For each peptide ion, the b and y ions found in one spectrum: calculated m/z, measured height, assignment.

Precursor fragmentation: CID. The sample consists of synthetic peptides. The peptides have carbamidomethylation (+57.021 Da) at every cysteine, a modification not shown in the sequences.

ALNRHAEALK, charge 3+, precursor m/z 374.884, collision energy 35
147.1128	18	y1
185.1284	7	b2
228.1399	15	b4^2
230.6419	3	y4^2
260.1969	3	y2
266.1605	3	y5^2
296.6693	25	b5^2
299.1714	3	b3
331.2340	10	y3
332.1879	23	b6^2
334.6899	7	y6^2
396.7092	27	b7^2
412.7405	28	y7^2
432.2278	100	b8^2
455.2725	8	b4
460.2766	12	y4
469.7620	65	y8^2
488.7698	53	b9^2
526.3040	17	y9^2
531.3137	20	y5
592.3314	5	b5
668.3726	2	y6
792.4111	3	b7
863.4482	3	b8

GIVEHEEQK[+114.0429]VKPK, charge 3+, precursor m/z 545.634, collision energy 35
171.1128	3	b2
244.1656	7	y2
270.1812	3	b3
357.2371	2	y5^2
372.2605	5	y3
399.2238	2	b4
421.2664	2	y6^2
471.3289	7	y4
485.7876	3	y7^2
536.2827	11	b5
582.7858	5	b9^2
618.8384	35	y9^2
632.3200	5	b10^2
665.3253	4	b6
683.3597	27	y10^2
696.3675	5	b11^2
713.4669	3	y5
732.8939	100	y11^2
744.8939	4	b12^2
794.3679	5	b7
922.4265	3	b8
1263.6328	2	b10

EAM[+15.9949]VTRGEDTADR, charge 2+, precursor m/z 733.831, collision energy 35
462.2307	100	y4
577.2576	12	y5
669.3093	25	y12^2
763.3217	6	y7
1005.4306	62	b9
1292.5424	25	b12

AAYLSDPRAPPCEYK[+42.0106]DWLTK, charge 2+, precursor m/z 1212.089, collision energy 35
547.3239	7	y4
901.9484	100	y14^2
945.4789	2	b9
995.5197	1	y7
1088.5121	2	b18^2
1139.5844	1	b11
1141.0515	2	y18^2
1478.6985	3	y11
1802.8894	5	y14
1876.8534	3	b16

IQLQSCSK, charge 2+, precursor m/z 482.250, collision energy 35
234.1448	3	y2
242.1499	43	b2
355.2340	10	b3
394.1755	3	y3
425.7080	7	y7^2
609.2661	21	y5
722.3502	100	y6
850.4088	4	y7

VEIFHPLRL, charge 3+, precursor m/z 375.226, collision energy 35
132.1019	2	y1
201.1472	22	y3^2
229.1183	28	b2
249.6736	11	y4^2
313.6685	3	b5^2
318.2030	7	y5^2
342.2024	2	b3
391.7372	9	y6^2
401.2871	2	y3
448.2793	100	y7^2
489.2708	1	b4
496.7874	3	b8^2
498.3398	9	y4
512.8005	60	y8^2
626.3297	3	b5
635.3987	2	y5

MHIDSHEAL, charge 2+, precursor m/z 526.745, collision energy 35
203.1390	2	y2
269.1067	29	b2
361.1580	5	b6^2
382.1907	10	b3
425.6793	43	b7^2
461.1978	100	b8^2
469.2405	3	y4
497.2177	7	b4
556.2725	6	y5
671.2995	9	y6
721.3086	4	b6
784.3835	28	y7
850.3512	4	b7
921.3883	4	b8

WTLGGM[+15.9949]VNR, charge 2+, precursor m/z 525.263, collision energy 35
175.1190	3	y1
288.1343	28	b2
289.1619	12	y2
381.7000	22	y7^2
388.2303	6	y3
401.2183	2	b3
432.2238	4	y8^2
458.2398	5	b4
535.2657	3	y4
592.2872	14	y5
649.3086	58	y6
761.3651	3	b7
762.3927	100	y7
863.4404	11	y8
875.4080	2	b8